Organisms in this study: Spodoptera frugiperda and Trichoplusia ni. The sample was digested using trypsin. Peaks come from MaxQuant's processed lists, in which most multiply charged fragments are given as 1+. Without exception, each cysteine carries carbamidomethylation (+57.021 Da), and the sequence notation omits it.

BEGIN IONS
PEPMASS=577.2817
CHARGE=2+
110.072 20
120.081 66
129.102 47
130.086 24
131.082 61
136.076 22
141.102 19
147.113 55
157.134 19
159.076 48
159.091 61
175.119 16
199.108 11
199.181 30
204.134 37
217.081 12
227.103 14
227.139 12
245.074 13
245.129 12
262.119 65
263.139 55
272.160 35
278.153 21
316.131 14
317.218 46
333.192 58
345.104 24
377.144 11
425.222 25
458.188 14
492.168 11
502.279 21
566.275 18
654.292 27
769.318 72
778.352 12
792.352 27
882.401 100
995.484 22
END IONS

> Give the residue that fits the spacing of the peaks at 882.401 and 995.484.
The spacing comes out at 113.083. That corresponds to leucine or isoleucine (L/I), residue mass 113.084.

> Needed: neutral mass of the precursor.
The value is 1152.549 Da, the product of (m/z − 1.00728) and 2.

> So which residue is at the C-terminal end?
That is lysine (K).

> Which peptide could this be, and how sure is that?
SAILDNDFMK
How sure: 99%

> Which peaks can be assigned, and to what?
882.401: y7
769.318: y6
120.081: Imm-F
131.082: a2
147.113: y1
159.076: b2
129.102: y1-18
272.160: b3
654.292: y5
425.222: y3
345.104: internal-DND
130.086: y1-17
995.484: y8
278.153: y2
458.188: internal-LDND
377.144: internal-NDF
492.168: internal-DNDF

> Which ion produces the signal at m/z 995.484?
At m/z 995.484: y8, corresponding to the last 8 residues (ILDNDFMK), charge 1+.

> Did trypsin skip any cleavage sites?
No missed sites.

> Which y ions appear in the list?
y1, y2, y3, y5, y6, y7 and y8.

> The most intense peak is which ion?
m/z 882.401 is y7: the last 7 residues (LDNDFMK), charge 1+.